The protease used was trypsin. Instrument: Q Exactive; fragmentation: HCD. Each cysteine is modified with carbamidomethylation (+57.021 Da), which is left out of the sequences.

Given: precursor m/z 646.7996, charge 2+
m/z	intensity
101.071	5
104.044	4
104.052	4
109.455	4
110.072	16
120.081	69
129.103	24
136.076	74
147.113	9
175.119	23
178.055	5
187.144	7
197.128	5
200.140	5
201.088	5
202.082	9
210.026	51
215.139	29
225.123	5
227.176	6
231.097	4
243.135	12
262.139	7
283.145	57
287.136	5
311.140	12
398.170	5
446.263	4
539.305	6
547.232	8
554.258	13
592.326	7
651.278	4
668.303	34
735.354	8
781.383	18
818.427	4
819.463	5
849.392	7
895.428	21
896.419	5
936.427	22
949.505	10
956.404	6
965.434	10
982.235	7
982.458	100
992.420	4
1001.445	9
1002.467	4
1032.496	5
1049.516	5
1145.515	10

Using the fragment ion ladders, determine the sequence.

The precursor m/z of 646.7996 at charge 2+ translates to a neutral mass of 1291.585 Da.

y series read C-terminus first; origin at water plus a proton (19.018):
y1 175.119: +156.101 = R
y? 554.258: +379.139 = residues not identified by this step
y? 668.303: +114.045 = N
y? 781.383: +113.080 = L/I
y? 895.428: +114.045 = N
y? 982.458: +87.030 = S
y? 1145.515: +163.057 = Y
Gap between the last y ion and the whole peptide (MH+): 147.08 = F

b ladder from the N-terminus, baseline proton = 1.007:
b2 311.140: +310.133 = a gap that could be F + Y
b3 398.170: +87.030 = S

These steps get as far as FYSNLN(379.139 Da)R, leaving the gaps open. I and L are not distinguished.

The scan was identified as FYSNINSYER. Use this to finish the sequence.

- SYE: calculated 379.138, observed 379.139
Its calculated mass is 1291.583 Da, and the precursor gives 1291.585.

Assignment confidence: very strong
Fragment matches: {"175.119": "y1", "554.258": "y4", "668.303": "y5", "781.383": "y6", "895.428": "y7", "982.458": "y8", "1145.515": "y9", "311.140": "b2", "398.170": "b3", "287.136": "y2-NH3", "651.278": "y5-NH3", "965.434": "y8-NH3", "283.145": "a2", "202.082": "internal SN", "120.081": "imm F", "136.076": "imm Y"}